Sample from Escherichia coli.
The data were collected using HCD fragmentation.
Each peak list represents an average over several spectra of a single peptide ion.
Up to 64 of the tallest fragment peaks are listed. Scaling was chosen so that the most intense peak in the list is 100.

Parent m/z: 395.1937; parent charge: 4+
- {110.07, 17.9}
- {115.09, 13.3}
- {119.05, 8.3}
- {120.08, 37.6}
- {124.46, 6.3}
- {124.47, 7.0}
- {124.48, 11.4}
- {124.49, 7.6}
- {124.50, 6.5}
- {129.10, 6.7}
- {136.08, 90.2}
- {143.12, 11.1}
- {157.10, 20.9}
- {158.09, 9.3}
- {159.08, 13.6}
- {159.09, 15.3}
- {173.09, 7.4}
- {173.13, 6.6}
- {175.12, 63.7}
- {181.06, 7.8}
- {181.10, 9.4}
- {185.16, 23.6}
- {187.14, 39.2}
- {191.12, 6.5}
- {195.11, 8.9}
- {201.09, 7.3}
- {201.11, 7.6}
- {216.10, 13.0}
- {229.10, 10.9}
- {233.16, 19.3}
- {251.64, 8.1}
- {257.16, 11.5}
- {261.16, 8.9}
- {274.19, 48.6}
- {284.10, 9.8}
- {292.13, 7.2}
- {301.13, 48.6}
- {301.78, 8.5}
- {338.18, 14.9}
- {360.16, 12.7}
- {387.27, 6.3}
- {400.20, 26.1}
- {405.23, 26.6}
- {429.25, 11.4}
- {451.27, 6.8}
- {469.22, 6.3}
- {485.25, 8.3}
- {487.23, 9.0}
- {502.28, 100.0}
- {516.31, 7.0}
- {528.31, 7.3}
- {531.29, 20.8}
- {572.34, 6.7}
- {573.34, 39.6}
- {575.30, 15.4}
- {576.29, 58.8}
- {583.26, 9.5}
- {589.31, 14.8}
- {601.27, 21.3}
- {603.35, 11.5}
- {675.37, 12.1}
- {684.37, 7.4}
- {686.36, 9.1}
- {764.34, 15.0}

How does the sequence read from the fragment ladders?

Precursor: m/z 395.1937; charge: 4+; neutral mass: 1576.746 Da.

y series, reading in from the C-terminus, initial value water plus a proton (19.018):
y1 175.12: +156.10 = R
y2 274.19: +99.07 = V
y3 405.23: +131.04 = M
y4 502.28: +97.05 = P
y5 589.31: +87.03 = S
y6 686.36: +97.05 = P
MH+ minus the last y ion: 891.39 = residues left unassigned

Beginning at a proton (1.007), read the b ions from the N-terminus:
b2 301.13: +300.12 = a gap consistent with H + Y, or N + W
b3 400.20: +99.07 = V
b4 487.23: +87.03 = S
b5 601.27: +114.04 = N
b6 764.34: +163.07 = Y

The complement of y 686.36 lies 128.06 from b 764.34: Q

These singly charged ions give only part of the sequence: {300.12}VSNYQPSPMVR.

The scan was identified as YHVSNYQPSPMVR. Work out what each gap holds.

Gap 300.12 -> YH (300.122)
The whole peptide comes to 1576.746 Da, against 1576.746 measured.

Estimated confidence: secure, 99%
Fragment matches:
110.07 → imm H
136.08 → imm Y
158.09 → y1-NH3
175.12 → y1
201.11 → int PM-CO
229.10 → int PM
251.64 → y4 2+
257.16 → y2-NH3
274.19 → y2
292.13 → int YQ
301.13 → b2
400.20 → b3
405.23 → y3
469.22 → b4-H2O
485.25 → y4-NH3
487.23 → b4
502.28 → y4
583.26 → b5-H2O
589.31 → y5
601.27 → b5
686.36 → y6
764.34 → b6